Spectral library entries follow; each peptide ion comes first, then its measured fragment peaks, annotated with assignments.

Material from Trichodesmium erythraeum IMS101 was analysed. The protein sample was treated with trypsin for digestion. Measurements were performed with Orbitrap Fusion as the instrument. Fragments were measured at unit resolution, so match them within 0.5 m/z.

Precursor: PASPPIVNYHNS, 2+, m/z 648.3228
136.0 283 imm. Y
141.1 745 a2
157.0 349
169.1 925 b2
185.1 236
203.1 154 y2-NH3
252.1 154
256.1 638 b3
264.2 155
265.2 227
340.1 161 y3-NH3
350.3 149
357.1 637 y3
397.2 307
397.8 158
407.3 326
411.3 213
415.2 250
419.7 181
424.3 164
468.2 266
468.7 159
472.2 293 y8^2+
477.2 152
497.2 152
499.2 166
511.8 187
512.3 322
512.8 151
520.2 300 y4
520.7 914 y9^2+
521.3 728
521.7 173
529.3 161
570.2 150
596.7 160
599.2 163
605.3 168
617.2 192 y5-NH3
634.3 350 y5
635.2 186 y5 13C
656.3 188
666.3 161
684.4 354
716.4 195
724.4 285
733.3 386 y6
793.4 256
794.4 204
821.4 467
822.4 223
838.4 306
839.4 264
844.4 214
846.4 192 y7
847.5 184
926.4 293 y8-NH3
927.4 155 y8-NH3 13C
943.5 999 y8
944.4 353 y8 13C
1023.5 272 y9-NH3
1040.5 925 y9
1041.5 578 y9 13C
1127.6 261 y10
Confidence in the match: confident